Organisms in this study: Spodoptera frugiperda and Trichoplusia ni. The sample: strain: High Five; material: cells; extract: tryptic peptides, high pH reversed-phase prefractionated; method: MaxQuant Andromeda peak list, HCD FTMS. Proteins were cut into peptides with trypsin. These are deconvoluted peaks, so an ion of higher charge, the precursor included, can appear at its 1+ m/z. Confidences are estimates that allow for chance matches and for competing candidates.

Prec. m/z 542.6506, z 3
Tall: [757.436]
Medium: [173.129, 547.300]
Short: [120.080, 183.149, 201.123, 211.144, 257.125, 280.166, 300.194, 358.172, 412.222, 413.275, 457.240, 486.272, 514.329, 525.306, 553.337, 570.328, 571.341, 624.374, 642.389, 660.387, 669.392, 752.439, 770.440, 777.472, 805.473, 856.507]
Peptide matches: {"TVVLTGAQVPIFQPR": 0.99}
Chemical formula: C75H124N20O20
Calculated mass: 1624.9301 Da
Matched intensity: 91%
Bond coverage: 10 of 14
Protein: asparaginase (LOC113503173, A0A7E5WJA0)
Position in protein: 137-151
Organism: Trichoplusia ni
Precursor neutral mass: 1624.930 Da
Order taken from the database: T1-V2, F12-R15
Peak identities:
* 120.08 = F immonium
* 173.13 = a2
* 183.15 = int(PI-CO)
* 201.12 = b2
* 211.14 = int(PI)
* 257.13 = int(GAQ)
* 300.19 = b3
* 358.17 = int(TGAQ)
* 413.28 = b4
* 486.27 = int(PIFQ)
* 514.33 = b5
* 547.30 = y4
* 553.34 = b6-H2O
* 571.34 = b6
* 624.37 = b7-H2O
* 642.39 = b7
* 660.39 = y5
* 752.44 = b8-H2O
* 757.44 = y6
* 770.44 = b8
* 856.51 = y7